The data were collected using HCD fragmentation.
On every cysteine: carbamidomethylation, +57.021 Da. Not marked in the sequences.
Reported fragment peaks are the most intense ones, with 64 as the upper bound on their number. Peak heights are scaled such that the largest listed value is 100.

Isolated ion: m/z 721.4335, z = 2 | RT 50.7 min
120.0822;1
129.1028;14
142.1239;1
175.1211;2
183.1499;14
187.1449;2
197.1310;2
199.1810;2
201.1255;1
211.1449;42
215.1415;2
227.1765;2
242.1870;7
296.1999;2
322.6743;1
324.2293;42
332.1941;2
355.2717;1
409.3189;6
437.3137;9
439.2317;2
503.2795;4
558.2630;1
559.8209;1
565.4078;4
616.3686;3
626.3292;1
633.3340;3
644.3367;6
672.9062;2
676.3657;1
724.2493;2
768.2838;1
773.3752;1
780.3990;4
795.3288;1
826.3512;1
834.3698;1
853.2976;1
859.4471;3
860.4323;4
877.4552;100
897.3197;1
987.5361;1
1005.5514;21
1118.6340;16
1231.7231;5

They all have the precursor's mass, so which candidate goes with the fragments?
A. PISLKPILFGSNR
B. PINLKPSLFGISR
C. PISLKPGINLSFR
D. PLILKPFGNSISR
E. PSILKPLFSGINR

The answer is PLILKPFGNSISR, option D. In terms of matched b and y ions, the counts are 5 for A, 5 for B, 5 for C, 16 for D and 2 for E.

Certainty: 99%
Assigned peaks:
mz,ion
120.0822,imm. F
175.1211,y1
183.1499,a2
199.1810,LI-CO internal
201.1255,SI internal
211.1449,b2
227.1765,LI internal
242.1870,LK internal
324.2293,b3
355.2717,ILK internal
409.3189,a4
437.3137,b4
439.2317,y8++
503.2795,y9++
559.8209,y10++
565.4078,b5
616.3686,y11++
633.3340,y6
672.9062,y12++
780.3990,y7
859.4471,y8-H2O
860.4323,y8-NH3
877.4552,y8
987.5361,y9-H2O
1005.5514,y9
1118.6340,y10
1231.7231,y11